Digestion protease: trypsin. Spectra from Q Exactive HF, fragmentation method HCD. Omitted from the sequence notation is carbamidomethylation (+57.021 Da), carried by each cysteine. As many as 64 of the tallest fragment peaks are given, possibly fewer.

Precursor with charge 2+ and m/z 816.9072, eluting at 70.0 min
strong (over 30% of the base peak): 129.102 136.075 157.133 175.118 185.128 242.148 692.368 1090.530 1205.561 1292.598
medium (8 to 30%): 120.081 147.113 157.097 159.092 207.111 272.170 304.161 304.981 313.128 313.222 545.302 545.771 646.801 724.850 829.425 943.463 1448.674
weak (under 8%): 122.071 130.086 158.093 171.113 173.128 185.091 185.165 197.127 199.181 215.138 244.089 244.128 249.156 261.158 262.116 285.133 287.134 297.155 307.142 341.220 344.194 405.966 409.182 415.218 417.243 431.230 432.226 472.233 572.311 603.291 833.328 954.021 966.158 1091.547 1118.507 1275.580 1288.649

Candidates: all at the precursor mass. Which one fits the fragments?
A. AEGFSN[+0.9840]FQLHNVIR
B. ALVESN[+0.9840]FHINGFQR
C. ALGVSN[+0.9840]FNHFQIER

ALGVSN[+0.9840]FNHFQIER, option C. Ion matches (b and y): 1 for A, 4 for B and 19 for C.

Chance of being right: 0.99
Labelled peaks: 175.118 y1+, 304.161 y2+, 417.243 y3+, 545.302 y4+, 692.368 y5+, 829.425 y6+, 943.463 y7+, 472.233 y7++, 1090.530 y8+, 545.771 y8++, 1205.561 y9+, 603.291 y9++, 1292.598 y10+, 646.801 y10++, 1448.674 y12+, 724.850 y12++, 185.128 b2+, 242.148 b3+, 341.220 b4+, 158.093 y1-NH3+, 287.134 y2-NH3+, 1275.580 y10-NH3+, 157.133 a2+, 313.222 a4+, 129.102 int GV-CO, 157.097 int GV, 171.113 int LG, 244.128 int GVS, 262.116 int FN, 285.133 int HF, 120.081 imm. F